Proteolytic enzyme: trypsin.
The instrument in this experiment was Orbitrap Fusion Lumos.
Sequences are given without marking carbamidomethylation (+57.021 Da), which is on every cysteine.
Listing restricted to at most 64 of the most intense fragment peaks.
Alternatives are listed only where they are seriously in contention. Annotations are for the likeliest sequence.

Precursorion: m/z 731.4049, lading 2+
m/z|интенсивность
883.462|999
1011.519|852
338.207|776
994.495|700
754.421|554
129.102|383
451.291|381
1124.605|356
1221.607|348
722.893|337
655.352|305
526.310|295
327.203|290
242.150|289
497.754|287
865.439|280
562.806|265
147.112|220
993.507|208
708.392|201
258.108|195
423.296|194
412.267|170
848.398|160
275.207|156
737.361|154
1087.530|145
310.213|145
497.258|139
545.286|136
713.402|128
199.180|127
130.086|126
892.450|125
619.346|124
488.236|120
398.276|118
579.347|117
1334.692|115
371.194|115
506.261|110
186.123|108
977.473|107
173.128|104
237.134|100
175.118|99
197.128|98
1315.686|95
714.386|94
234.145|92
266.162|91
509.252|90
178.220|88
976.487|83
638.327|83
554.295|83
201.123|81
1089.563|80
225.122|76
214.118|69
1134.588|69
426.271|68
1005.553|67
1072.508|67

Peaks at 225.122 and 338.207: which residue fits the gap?
Measured gap 113.085 versus residue mass 113.084: a match to leucine or isoleucine (L/I).

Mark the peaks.
y(1) +K 147.112; y(2) +K 275.207; y(3) +H 412.267; y(4) +N 526.310; y(5) +E 655.352; y(6) +V 754.421; y(7) +E 883.462; y(8) +Q 1011.519; y(8)^2 506.261; y(9) +L 1124.605; y(9)^2 562.806; y(10)^2 +L 619.346; b(2) +[Gln->pyro-Glu]-QL 225.122; b(3) +L 338.207; b(4) +L 451.291; b(5) +Q 579.347; b(6) +E 708.392; b(11) 1315.686; y(1)-18 129.102; y(1)-17 130.086; y(5)-17 638.327; y(8)-18 993.507; y(8)-17 994.495; y(8)-18^2 497.258; y(8)-17^2 497.754; y(9)-17^2 554.295; a(2) 197.128; a(3) 310.213; a(4) 423.296; parent-17^2 722.893; int(LQ) 242.150; int(QE) 258.108; int(HK) 266.162; int(LQE) 371.194

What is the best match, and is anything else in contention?
[Gln->pyro-Glu]-QLLLQEVENHKK
Assignment confidence: confident, 99%
Alternative assignments: none

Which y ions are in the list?
y1, y2, y3, y4, y5, y6, y7, y8, y9 and y10.

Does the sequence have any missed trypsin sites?
1 left uncut: after K11.

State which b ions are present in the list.
b2, b3, b4, b5, b6 and b11.

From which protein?
Vesicle transport protein SEC20 (BNIP1, Q12981), residues 75 to 86.